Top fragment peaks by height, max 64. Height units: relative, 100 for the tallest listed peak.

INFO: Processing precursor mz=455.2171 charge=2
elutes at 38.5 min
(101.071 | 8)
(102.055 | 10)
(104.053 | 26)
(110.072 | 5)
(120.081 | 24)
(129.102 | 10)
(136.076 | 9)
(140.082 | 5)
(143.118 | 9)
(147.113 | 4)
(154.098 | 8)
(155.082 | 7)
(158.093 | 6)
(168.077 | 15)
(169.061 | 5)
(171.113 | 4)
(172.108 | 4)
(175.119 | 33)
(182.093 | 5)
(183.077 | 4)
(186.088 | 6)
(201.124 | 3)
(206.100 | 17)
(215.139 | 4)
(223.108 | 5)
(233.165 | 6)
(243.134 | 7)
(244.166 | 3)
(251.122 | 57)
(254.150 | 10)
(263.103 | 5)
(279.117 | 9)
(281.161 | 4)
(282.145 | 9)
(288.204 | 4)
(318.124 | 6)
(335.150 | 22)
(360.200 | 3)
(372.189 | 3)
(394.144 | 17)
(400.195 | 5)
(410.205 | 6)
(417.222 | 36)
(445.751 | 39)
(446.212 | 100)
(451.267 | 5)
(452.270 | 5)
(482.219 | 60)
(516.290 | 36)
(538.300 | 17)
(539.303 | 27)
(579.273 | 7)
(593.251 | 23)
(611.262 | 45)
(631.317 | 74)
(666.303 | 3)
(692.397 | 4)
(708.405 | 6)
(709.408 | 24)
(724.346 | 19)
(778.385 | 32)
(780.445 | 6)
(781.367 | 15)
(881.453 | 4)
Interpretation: QGLEFC(cam)R, near certain
Formula: C38H60N12O12S
Calculated mass: 908.4174 Da
Bonds covered: 6 of 6
Protein: Terpene cyclase/mutase family member (Lss, G3H8Y0)
Measured neutral mass: 908.420 Da
Residues whose order the peaks leave open: none
Fragment matches: a1 = 101.071 | immonium E = 102.055 | immonium F = 120.081 | GL-CO internal = 143.118 | a2 = 158.093 | b2-H2O = 168.077 | b2-NH3 = 169.061 | GL internal = 171.113 | y1 = 175.119 | b2 = 186.088 | LE-CO internal = 215.139 | LE internal = 243.134 | b3-H2O = 281.161 | b3-NH3 = 282.145 | y2-NH3 = 318.124 | y2 = 335.150 | b4-H2O = 410.205 | p-H2O++ = 446.212 | y3 = 482.219 | y4-H2O = 593.251 | y4 = 611.262 | y5 = 724.346 | y6 = 781.367

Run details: Organism: Cricetulus griseus. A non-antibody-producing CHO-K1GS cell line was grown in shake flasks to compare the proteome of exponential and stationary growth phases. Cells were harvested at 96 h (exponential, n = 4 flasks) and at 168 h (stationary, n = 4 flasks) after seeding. The sample: strain: CHO-K1GS (non-antibody producing); material: cell pellet; medium: CD FortiCHO with 4 mM L-glutamine; treatment: cycloheximide before harvest; dose: 100 µg/ml for 5 min; time: 96 h (exponential phase). Enzymatic digestion was performed using trypsin. The instrument was Orbitrap Eclipse, and the fragmentation method was HCD.